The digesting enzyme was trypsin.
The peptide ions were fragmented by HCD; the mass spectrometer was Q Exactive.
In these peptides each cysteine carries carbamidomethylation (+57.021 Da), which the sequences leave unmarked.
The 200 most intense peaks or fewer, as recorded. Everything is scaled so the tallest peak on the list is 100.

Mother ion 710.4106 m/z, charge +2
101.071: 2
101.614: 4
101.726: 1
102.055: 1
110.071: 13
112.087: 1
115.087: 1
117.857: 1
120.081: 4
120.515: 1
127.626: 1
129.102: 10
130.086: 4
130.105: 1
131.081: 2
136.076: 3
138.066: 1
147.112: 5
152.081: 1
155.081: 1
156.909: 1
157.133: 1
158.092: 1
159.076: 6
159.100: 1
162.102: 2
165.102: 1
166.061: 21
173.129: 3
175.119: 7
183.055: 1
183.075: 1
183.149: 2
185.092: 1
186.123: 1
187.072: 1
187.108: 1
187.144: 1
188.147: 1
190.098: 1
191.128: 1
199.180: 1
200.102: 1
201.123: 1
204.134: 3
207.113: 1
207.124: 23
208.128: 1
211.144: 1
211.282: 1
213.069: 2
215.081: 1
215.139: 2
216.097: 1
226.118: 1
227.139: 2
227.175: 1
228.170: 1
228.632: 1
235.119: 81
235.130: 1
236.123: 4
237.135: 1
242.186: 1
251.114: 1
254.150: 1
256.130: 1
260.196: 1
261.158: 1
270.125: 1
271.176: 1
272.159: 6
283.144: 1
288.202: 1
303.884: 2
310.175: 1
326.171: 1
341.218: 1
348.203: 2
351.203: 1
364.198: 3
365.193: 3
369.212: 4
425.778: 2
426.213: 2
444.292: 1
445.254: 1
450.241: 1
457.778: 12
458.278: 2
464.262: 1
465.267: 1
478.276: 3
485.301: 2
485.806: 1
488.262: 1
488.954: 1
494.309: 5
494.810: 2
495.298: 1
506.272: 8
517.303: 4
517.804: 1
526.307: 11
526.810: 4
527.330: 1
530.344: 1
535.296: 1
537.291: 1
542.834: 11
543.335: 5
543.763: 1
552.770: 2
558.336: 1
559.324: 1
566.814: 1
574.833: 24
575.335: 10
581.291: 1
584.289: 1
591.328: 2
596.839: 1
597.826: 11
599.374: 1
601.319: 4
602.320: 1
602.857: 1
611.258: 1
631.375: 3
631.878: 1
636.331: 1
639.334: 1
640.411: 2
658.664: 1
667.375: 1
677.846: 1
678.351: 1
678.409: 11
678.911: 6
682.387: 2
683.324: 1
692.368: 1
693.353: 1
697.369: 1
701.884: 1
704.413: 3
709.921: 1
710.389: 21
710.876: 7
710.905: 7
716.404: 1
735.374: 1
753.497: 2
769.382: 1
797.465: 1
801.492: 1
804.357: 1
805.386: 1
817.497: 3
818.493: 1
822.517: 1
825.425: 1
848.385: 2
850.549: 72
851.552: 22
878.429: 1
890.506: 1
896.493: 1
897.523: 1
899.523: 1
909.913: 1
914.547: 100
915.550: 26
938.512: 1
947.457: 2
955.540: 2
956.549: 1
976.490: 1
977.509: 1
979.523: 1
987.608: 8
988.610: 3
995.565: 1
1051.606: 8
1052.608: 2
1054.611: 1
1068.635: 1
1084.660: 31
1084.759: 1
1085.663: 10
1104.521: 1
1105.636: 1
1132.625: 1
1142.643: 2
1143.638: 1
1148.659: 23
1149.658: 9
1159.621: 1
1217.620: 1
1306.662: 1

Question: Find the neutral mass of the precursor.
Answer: Neutral mass: 1418.807 Da; formula: (m/z − 1.00728) × 2.

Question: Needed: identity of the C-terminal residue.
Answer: R, that is, arginine.

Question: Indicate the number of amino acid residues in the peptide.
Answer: Number of residues: 13.

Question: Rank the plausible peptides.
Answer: SAIPHPLIM[+15.9949]GVIR
Probability correct: 99%

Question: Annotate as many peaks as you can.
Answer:
- y8, 914.547
- y8-CH4SO, 850.549
- y10-CH4SO, 1084.660
- y8 iso1, 915.550
- y10(2+), 574.833
- y10, 1148.659
- y8-CH4SO iso1, 851.552
- imm. H, 110.071
- y8(2+), 457.778
- y9(2+), 526.307
- p-CH4SO(2+), 678.409
- y10-CH4SO(2+), 542.834
- y10(2+) iso1, 575.335
- y10-CH4SO iso1, 1085.663
- y10 iso1, 1149.658
- y9, 1051.606
- b5, 506.272
- y9-CH4SO, 987.608
- y1, 175.119
- b2, 159.076
- p-CH4SO(2+) iso1, 678.911
- b3, 272.159
- y9-CH4SO(2+), 494.309
- y10-CH4SO(2+) iso1, 543.335
- y9(2+) iso1, 526.810
- b4, 369.212
- y6, 704.413
- y7, 817.497
- a5, 478.276
- y11(2+), 631.375
- y9-CH4SO iso1, 988.610
- y7-CH4SO, 753.497
- y8-CH4SO(2+), 425.778
- y6-CH4SO, 640.411
- y9 iso1, 1052.608
- y5, 591.328
- y8(2+) iso1, 458.278
- a2, 131.081
- int(IPH), 348.203
- y9-CH4SO(2+) iso1, 494.810
- int(IPHP), 445.254
- y11-CH4SO(2+), 599.374
- y4, 444.292
- y5-CH4SO, 527.330
- b11(2+), 566.814
- b3-H2O, 254.150
- b11, 1132.625
- y2-NH3, 271.176
- int(PHPLI), 558.336
- y2, 288.202
- a4, 341.218
- y7 iso1, 818.493
- y8-NH3, 897.523
- y11(2+) iso1, 631.878
- y1-NH3, 158.092
- b5-H2O, 488.262
- imm. R-NH3, 112.087
- b7, 716.404
- b4-H2O, 351.203